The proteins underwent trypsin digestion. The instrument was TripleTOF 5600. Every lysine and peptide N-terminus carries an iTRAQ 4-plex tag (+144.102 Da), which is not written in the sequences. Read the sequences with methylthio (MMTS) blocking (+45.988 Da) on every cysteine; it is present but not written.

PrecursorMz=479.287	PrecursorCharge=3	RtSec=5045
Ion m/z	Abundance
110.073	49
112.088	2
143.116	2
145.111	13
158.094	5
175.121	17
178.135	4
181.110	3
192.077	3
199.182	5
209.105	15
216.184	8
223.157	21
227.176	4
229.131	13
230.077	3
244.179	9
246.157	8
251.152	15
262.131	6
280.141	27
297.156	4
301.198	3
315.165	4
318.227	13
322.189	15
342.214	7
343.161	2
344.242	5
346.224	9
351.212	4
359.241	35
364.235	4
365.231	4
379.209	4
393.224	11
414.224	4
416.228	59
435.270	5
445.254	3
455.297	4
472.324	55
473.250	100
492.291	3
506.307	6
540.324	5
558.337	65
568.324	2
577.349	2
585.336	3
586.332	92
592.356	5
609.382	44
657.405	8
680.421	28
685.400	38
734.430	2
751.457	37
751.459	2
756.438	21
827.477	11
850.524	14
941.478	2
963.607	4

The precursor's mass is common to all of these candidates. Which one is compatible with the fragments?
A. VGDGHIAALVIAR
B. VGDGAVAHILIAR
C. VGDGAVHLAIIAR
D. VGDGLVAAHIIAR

VGDGLVAAHIIAR, candidate D.

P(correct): 0.99
Peak labels: 110.073: H immonium | 112.088: R-NH3 immonium | 145.111: intact tag | 158.094: y1-NH3 | 175.121: y1 | 181.110: internal AH-CO | 199.182: internal II-CO | 209.105: internal AH | 216.184: a1 | 223.157: internal HI-CO | 227.176: internal II | 229.131: y2-NH3 | 230.077: internal GDG | 244.179: b1 | 246.157: y2 | 251.152: internal HI | 280.141: internal AAH | 301.198: b2 | 322.189: internal AHI | 342.214: y3-NH3 | 343.161: internal GDGL | 359.241: y3 | 364.235: internal HII | 379.209: internal VAAH | 393.224: internal AAHI | 416.228: b3 | 435.270: internal AHII | 445.254: a4 | 455.297: y4-NH3 | 472.324: y4 | 473.250: b4 | 558.337: a5 | 568.324: y11++ | 586.332: b5 | 592.356: y5-NH3 | 609.382: y5 | 657.405: a6 | 680.421: y6 | 685.400: b6 | 734.430: y7-NH3 | 751.457: y7 | 756.438: b7 | 827.477: b8 | 850.524: y8 | 963.607: y9